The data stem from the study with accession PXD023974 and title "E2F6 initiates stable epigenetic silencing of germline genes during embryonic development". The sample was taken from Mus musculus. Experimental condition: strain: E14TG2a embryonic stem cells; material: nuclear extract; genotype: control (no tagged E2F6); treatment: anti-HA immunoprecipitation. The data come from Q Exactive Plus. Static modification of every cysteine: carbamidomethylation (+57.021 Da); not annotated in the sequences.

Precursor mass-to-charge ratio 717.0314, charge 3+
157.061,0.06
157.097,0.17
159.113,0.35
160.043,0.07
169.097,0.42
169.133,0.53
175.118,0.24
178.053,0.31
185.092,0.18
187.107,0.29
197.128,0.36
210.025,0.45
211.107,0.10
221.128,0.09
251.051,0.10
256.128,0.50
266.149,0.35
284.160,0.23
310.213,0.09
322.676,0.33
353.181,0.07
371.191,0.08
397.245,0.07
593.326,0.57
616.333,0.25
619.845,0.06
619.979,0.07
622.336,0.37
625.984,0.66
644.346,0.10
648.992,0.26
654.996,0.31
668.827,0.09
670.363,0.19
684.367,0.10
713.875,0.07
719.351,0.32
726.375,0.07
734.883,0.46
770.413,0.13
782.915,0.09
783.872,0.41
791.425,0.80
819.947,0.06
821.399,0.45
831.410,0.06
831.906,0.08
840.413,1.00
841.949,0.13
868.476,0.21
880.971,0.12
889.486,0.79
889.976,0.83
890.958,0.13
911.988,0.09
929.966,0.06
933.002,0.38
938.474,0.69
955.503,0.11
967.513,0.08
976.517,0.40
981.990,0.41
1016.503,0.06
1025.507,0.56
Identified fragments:
y1	175.118
y5	644.346
y5²⁺	322.676
y10²⁺	668.827
y11²⁺	719.351
y12²⁺	783.872
y13²⁺	840.413
y15²⁺	938.474
y15³⁺	625.984
y16²⁺	981.990
y16³⁺	654.996
y17²⁺	1025.507
b2	187.107
b4	371.191
y11-H3PO4²⁺	670.363
y12-H3PO4²⁺	734.883
y13-H3PO4²⁺	791.425
y13-H2O²⁺	831.410
y13-NH3²⁺	831.906
y15-H3PO4²⁺	889.486
y15-NH3²⁺	929.966
y16-H3PO4²⁺	933.002
y17-H3PO4²⁺	976.517
y17-H2O²⁺	1016.503
b2-H2O	169.097
b3-H2O	256.128
b4-H2O	353.181
a2	159.113
parent-H3PO4³⁺	684.367
int SP-CO	157.097
int PV-CO	169.133
int SP	185.092
int PV	197.128
int SPV-H2O	266.149
int SPV	284.160
int PVL	310.213
int SPVL	397.245
y15-H3PO4²⁺+i	889.976
Peptide matches:
  VSSPVLETVQQRT[Phospho]PSRER (prob. 90%)
  VSSPVLETVQQRTPS[Phospho]RER (prob. 5%)
Too few site-determining ions to place the modification firmly.
PTMs: phosphorylation on T13
Chemical formula: C86H150N29O33P
Monoisotopic mass: 2148.0688 Da
Organism: Mus musculus
Measured neutral mass: 2148.072 Da
Stretches of unproven order: V9-T13, P14-E17